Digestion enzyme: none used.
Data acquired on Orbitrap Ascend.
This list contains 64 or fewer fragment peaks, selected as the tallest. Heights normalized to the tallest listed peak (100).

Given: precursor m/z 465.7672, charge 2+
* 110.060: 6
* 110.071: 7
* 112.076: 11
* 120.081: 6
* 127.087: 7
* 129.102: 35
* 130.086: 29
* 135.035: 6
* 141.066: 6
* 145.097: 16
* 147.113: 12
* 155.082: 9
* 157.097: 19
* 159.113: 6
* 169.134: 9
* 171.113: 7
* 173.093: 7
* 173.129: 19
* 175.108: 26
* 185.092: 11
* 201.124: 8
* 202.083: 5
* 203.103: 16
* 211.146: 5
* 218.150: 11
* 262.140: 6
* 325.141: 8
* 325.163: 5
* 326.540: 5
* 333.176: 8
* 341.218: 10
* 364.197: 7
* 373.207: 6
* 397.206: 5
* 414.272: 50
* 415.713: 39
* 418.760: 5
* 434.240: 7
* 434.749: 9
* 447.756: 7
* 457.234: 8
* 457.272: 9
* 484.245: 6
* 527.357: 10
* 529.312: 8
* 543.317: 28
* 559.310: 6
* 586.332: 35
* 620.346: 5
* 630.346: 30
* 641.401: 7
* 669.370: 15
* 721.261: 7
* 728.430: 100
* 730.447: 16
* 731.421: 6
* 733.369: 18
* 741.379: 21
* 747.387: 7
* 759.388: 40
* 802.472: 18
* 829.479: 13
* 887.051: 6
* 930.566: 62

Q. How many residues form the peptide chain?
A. Length: 9 residues.

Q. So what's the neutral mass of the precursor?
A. 929.520 Da, where the mass equals 2 times (m/z − 1.00728).

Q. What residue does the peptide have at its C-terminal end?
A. K, lysine.

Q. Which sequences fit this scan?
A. TTSNIPVAK, almost certain, 99%

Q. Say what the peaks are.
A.
  129.102 y(1)-18
  130.086 y(1)-17
  147.113 y(1)
  175.108 a(2)
  185.092 b(2)-18
  201.124 y(2)-17
  203.103 b(2)
  218.150 y(2)
  262.140 a(3)
  414.272 y(4)
  527.357 y(5)
  641.401 y(6)
  728.430 y(7)
  829.479 y(8)

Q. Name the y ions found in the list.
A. y1, y2, y4, y5, y6, y7 and y8.

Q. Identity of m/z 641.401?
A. Peak at m/z 641.401, assigned y(6): the last 6 residues (NIPVAK), charge 1+.